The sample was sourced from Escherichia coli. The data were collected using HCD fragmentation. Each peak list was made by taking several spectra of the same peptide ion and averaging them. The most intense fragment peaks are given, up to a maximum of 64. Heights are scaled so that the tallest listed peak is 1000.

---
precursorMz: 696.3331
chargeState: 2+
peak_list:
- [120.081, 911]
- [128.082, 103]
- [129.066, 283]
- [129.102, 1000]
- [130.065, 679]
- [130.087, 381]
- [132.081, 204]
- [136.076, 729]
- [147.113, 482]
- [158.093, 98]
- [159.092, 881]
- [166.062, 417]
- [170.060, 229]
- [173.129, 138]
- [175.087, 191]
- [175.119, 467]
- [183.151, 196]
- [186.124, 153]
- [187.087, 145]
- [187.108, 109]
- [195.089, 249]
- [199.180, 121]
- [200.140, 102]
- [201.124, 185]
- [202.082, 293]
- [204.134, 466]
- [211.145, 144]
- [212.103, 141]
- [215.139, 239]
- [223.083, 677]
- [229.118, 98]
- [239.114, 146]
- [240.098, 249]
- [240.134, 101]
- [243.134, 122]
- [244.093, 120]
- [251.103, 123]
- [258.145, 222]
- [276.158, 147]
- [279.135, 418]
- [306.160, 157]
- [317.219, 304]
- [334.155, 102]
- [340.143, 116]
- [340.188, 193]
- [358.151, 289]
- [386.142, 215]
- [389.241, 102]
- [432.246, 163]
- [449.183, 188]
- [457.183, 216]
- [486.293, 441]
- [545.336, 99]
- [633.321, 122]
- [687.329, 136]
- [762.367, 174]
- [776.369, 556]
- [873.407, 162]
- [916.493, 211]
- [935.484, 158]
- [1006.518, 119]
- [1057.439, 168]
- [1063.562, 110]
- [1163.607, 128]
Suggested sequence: (+27.99)-HGYAFNELDLGK, 0.99
PTMs: formylation on the N-terminus
Molecular formula: C63H90N16O20
Calculated monoisotopic mass: 1390.6517 Da
Explained intensity: 44%
Backbone bonds with an ion: 9 of 11
Protein: Macrodomain Ori protein (maoP, P0ADN2)
Position in protein: 38-49
Taxon: Escherichia coli
Fragment matches: [(120.081, "imm(F)"), (129.102, "y1-H2O"), (130.087, "y1-NH3"), (136.076, "imm(Y)"), (147.113, "y1"), (166.062, "b1"), (186.124, "y2-H2O"), (187.108, "y2-NH3"), (195.089, "a2"), (204.134, "y2"), (223.083, "b2"), (317.219, "y3"), (358.151, "a3"), (386.142, "b3"), (432.246, "y4"), (457.183, "b4"), (545.336, "y5"), (687.329, "p-H2O++"), (935.484, "y8"), (1006.518, "y9"), (1057.439, "b9-H2O")]